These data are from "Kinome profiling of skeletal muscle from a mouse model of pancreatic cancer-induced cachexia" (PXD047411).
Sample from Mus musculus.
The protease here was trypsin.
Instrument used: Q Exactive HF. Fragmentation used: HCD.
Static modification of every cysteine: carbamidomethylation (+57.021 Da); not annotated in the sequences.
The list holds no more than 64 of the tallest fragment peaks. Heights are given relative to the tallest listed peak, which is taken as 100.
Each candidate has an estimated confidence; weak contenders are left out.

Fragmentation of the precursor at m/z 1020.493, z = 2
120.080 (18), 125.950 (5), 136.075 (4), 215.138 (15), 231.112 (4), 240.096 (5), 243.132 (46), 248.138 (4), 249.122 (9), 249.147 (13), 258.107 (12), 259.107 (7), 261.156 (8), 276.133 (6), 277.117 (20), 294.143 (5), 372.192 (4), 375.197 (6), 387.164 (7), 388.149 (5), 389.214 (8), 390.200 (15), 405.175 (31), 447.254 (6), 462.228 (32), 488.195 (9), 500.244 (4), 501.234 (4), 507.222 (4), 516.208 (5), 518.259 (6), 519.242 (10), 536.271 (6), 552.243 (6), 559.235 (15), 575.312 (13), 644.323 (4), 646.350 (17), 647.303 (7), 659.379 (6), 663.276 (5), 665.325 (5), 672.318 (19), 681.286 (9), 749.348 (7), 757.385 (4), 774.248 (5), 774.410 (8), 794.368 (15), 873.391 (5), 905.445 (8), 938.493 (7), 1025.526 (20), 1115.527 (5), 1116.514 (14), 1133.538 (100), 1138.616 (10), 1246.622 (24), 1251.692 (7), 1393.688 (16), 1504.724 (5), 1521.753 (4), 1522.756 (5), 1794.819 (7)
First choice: IEFEQFLPMMQAISNNK [secure, 99%]
Mods: none
Theoretical neutral mass: 2038.9856 Da
Intensity explained: 78%
Cleavages seen: 13 of 16
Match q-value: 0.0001
From protein: Myosin light chain 1/3, skeletal muscle isoform (Myl1, P05977)
Position in protein: 102-118
Organism: Mus musculus
Observed mass: 2038.971 Da
What each peak is: 261.156 -> y2 | 375.197 -> y3 | 462.228 -> y4 | 575.312 -> y5 | 646.350 -> y6 | 774.410 -> y7 | 905.445 -> y8 | 1133.538 -> y10 | 1246.622 -> y11 | 1393.688 -> y12 | 1521.753 -> y13 | 243.132 -> b2 | 390.200 -> b3 | 519.242 -> b4 | 647.303 -> b5 | 794.368 -> b6 | 757.385 -> y7-NH3 | 1115.527 -> y10-H2O | 1116.514 -> y10-NH3 | 1504.724 -> y13-NH3 | 372.192 -> b3-H2O | 501.234 -> b4-H2O | 215.138 -> a2 | 240.096 -> internal EQ-H2O | 248.138 -> internal QF-CO | 249.122 -> internal EF-CO | 258.107 -> internal EQ | 259.107 -> internal EF-H2O | 276.133 -> internal QF | 277.117 -> internal EF | 387.164 -> internal FEQ-H2O | 389.214 -> internal QFL | 405.175 -> internal FEQ | 488.195 -> internal PMMQ | 518.259 -> internal EQFL | 552.243 -> internal FEQF | 559.235 -> internal PMMQA | 672.318 -> internal PMMQAI | 120.080 -> Imm-F | 1522.756 -> y13 isotope